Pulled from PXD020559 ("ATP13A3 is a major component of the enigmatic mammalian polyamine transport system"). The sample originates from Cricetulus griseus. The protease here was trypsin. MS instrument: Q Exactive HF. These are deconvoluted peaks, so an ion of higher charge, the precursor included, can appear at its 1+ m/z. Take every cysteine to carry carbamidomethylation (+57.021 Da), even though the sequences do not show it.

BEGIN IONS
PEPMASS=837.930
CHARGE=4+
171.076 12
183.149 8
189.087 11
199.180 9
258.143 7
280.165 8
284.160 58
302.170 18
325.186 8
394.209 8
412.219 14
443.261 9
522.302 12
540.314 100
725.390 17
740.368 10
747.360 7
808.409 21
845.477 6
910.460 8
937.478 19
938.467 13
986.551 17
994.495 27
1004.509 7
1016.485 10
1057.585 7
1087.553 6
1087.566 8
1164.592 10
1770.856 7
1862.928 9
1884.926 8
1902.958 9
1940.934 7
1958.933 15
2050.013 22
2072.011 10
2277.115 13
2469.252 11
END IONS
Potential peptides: unassigned
Neutral mass: 3347.691 Da